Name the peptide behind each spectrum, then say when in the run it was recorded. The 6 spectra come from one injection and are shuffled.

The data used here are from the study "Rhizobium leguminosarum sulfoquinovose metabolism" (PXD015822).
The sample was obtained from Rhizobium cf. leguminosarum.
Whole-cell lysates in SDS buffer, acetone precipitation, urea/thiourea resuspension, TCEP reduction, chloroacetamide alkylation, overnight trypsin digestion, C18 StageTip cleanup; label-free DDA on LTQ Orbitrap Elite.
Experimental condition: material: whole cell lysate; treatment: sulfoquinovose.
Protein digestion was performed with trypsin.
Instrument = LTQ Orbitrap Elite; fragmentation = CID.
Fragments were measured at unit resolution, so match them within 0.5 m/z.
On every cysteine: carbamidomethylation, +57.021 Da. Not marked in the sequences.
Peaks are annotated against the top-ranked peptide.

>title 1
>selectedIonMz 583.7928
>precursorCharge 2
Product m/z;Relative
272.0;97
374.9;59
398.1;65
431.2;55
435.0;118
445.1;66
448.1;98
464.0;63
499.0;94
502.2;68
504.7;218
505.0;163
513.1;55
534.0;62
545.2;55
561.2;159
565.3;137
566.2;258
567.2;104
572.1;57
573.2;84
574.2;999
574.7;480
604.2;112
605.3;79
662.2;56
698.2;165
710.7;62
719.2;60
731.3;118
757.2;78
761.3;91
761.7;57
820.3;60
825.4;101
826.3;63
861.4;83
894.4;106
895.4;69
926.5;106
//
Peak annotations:
y3 +WSR	448.1
y4 +L	561.2
y5 +H	698.2
y6 +Y	861.4
y7++ +F	504.7
b6	719.2
precursor-H2O++	574.7
Rank 1: SAFYHLWSR - 98%
Recorded at 49.4 min

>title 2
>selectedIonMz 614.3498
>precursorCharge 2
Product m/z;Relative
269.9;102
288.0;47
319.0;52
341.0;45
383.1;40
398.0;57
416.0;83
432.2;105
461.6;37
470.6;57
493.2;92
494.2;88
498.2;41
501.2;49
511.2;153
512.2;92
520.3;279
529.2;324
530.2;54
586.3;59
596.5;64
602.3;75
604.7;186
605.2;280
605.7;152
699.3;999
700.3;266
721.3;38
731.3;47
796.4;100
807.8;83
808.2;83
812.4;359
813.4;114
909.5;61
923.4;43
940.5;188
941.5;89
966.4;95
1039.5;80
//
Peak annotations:
y3 +DGK	319.0
y4 +L	432.2
y6 +GI	602.3
y7 +P	699.3
y8 +L	812.4
y9 +Q	940.5
y9++	470.6
y10 +V	1039.5
y10++	520.3
b3 +STV	288.0
b4 +Q	416.0
b5 +L	529.2
b8 +PGI	796.4
b9 +L	909.5
y9-NH3	923.4
b3-H2O	269.9
b5-H2O	511.2
a5	501.2
precursor-H2O++	605.2
b5 isotope	530.2
y7 isotope	700.3
y8 isotope	813.4
y9 isotope	941.5
Rank 1: STVQLPGILDGK - 99%
Recorded at 67.7 min

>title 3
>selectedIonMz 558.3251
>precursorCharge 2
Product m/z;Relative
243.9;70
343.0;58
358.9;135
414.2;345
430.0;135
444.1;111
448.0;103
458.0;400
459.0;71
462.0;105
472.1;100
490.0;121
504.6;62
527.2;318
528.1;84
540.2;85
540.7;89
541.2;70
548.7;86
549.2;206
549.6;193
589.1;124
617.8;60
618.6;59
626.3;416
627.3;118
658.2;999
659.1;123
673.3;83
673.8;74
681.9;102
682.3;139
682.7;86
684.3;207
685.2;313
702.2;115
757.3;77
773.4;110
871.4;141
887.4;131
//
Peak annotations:
y4	414.2
y5 +L	527.2
y6 +V	626.3
y7 +F	773.4
y8 +N	887.4
y8++	444.1
b3 +LDN	343.0
b4 +F	490.0
b5 +V	589.1
b6 +L	702.2
b4-H2O	472.1
b6-H2O	684.3
b6-NH3	685.2
a4	462.0
precursor-H2O++	549.2
y5 isotope	528.1
y6 isotope	627.3
Rank 1: LDNFVLPIGK - 99%
Recorded at 76.1 min

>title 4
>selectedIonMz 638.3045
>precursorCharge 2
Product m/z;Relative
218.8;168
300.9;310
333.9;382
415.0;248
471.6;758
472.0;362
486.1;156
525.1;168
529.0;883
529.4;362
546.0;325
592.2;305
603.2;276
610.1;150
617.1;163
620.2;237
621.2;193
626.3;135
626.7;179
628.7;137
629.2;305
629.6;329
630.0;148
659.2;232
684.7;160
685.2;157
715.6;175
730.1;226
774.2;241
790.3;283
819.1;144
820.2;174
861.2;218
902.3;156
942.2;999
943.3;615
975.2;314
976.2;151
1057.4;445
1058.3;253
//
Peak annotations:
y3 +PGK	300.9
y4 +N	415.0
y5 +M	546.0
y6 +I	659.2
y7 +D	774.2
y9 +PA	942.2
y9++	471.6
y10 +D	1057.4
y10++	529.4
b2 +AF	218.8
b3 +D	333.9
b6 +PAD	617.1
b7 +I	730.1
b8 +M	861.2
b9 +N	975.2
precursor-H2O++	629.6
y9 isotope	943.3
b9 isotope	976.2
y10 isotope	1058.3
Rank 1: AFDPADIMNPGK - 99%
Recorded at 68.9 min

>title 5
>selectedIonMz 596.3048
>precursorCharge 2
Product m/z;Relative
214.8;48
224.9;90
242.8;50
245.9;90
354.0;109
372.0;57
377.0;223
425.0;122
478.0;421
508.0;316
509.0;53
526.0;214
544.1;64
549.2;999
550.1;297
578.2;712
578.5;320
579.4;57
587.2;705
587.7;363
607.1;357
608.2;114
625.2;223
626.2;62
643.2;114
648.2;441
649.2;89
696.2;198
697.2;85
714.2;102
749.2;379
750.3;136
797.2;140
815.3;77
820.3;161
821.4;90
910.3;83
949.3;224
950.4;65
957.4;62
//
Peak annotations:
y2 +AR	245.9
y3 +M	377.0
y4 +T	478.0
y5 +A	549.2
y6 +V	648.2
y7 +T	749.2
y8 +A	820.3
y9 +E	949.3
b2 +EI	242.8
b3 +E	372.0
b5 +AT	544.1
b6 +V	643.2
b7 +A	714.2
b8 +T	815.3
b2-H2O	224.9
b3-H2O	354.0
b4-H2O	425.0
b5-H2O	526.0
b6-H2O	625.2
b7-H2O	696.2
b8-H2O	797.2
a2	214.8
precursor-H2O++	587.2
y5 isotope	550.1
y6 isotope	649.2
b7-H2O isotope	697.2
y7 isotope	750.3
y8 isotope	821.4
y9 isotope	950.4
Rank 1: EIEATVATMAR - 99%
Recorded at 43.5 min

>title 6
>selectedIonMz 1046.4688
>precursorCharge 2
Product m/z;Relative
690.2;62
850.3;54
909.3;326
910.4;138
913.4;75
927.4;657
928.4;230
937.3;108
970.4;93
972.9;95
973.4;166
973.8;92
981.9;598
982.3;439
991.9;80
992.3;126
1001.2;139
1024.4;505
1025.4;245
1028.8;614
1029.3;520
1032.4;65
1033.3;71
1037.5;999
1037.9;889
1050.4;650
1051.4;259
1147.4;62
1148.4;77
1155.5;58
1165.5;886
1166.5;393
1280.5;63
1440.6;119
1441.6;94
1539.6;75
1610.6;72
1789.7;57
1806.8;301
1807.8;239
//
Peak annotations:
y5	690.2
y6 +C	850.3
y7 +S	937.3
y8 +I	1050.4
y9 +D	1165.5
y10 +D	1280.5
y11 +C	1440.6
y12 +V	1539.6
y13 +A	1610.6
y15 +PV	1806.8
y16++ +R	981.9
b8	927.4
b10 +DI	1155.5
y8-H2O	1032.4
y8-NH3	1033.3
y9-H2O	1147.4
y9-NH3	1148.4
y15-NH3	1789.7
y16-H2O++	972.9
b8-H2O	909.3
b9-H2O	1024.4
precursor-H2O++	1037.5
b8 isotope	928.4
y8 isotope	1051.4
y9 isotope	1166.5
y11 isotope	1441.6
y15 isotope	1807.8
Rank 1: ERPVAVCDDISCWSQNR - 99%
Recorded at 49.1 min